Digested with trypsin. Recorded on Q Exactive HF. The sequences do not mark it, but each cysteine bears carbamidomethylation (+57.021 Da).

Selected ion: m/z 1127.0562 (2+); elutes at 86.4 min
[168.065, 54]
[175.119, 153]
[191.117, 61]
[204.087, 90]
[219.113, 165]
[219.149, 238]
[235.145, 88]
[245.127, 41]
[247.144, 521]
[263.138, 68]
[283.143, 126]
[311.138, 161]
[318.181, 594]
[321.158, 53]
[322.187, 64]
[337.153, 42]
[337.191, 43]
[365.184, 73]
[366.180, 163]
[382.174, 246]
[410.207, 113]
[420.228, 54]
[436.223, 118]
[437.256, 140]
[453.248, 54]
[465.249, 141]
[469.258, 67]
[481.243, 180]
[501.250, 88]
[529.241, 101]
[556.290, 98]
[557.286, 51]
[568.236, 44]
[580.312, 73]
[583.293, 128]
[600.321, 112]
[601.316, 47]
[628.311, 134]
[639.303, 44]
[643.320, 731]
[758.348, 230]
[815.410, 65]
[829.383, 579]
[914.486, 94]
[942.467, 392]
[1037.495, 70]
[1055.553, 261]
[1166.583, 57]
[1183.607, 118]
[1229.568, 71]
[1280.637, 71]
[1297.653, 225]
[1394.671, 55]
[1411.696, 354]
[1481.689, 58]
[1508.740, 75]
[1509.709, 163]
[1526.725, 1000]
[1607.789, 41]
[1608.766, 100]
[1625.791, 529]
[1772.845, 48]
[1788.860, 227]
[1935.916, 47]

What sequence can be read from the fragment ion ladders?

In neutral form, the 2+ precursor at m/z 1127.0562 has a mass of 2252.098 Da.

We read the y series from the C-terminus, starting from water plus a proton (19.018):
y1 175.119: +156.101 = R
y2 322.187: +147.068 = F
y3 469.258: +147.071 = F
y4 556.290: +87.032 = S
y5 643.320: +87.030 = S
y6 758.348: +115.028 = D
y7 829.383: +71.035 = A
y8 942.467: +113.084 = L/I
y9 1055.553: +113.086 = L/I
y10 1183.607: +128.054 = Q
y11 1297.653: +114.046 = N
y12 1411.696: +114.043 = N
y13 1526.725: +115.029 = a mass that would fit D
y14 1625.791: +99.066 = V
y15 1788.860: +163.069 = Y
y16 1935.916: +147.056 = F
From the last y ion up to MH+: 317.19 = residues left unassigned

b ladder, starting at 1.007 for a proton, read from the N-terminus:
b2 247.144: +246.137 = a gap that fits F + V (order open)
b3 318.181: +71.037 = A
b4 465.249: +147.068 = F
b5 628.311: +163.062 = Y

Partial sequence: (246.137 Da)AFYV(115.029 Da)NNQLLADSSFFR. L = Leu or Ile.

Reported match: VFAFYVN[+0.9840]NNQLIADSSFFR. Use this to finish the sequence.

VF accounts for the 246.137 gap (calc. 246.137).
N[+0.9840] accounts for the 115.029 gap (calc. 115.027).
Total: 2252.090 Da calculated, 2252.098 Da from the precursor.

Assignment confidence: 98%
Peak assignments: y1 175.12, int FA-CO 191.12, int FA 219.11, a2 219.15, int YV-CO 235.15, b2 247.14, int YV 263.14, int FY-CO 283.14, int FY 311.14, b3 318.18, y2 322.19, int FAF 366.18, int AFY 382.17, int FYV 410.21, a4 437.26, b4 465.25, y3 469.26, int AFYV 481.24, int FAFY 529.24, y4 556.29, a5 600.32, b5 628.31, y5 643.32, y6 758.35, y7 829.38, y8 942.47, y9 1055.55, y10-NH3 1166.58, y10 1183.61, y11-NH3 1280.64, y11 1297.65, y12-NH3 1394.67, y12 1411.70, y13-NH3 1509.71, y13 1526.73, y14-H2O 1607.79, y14-NH3 1608.77, y14 1625.79, y15 1788.86, y16 1935.92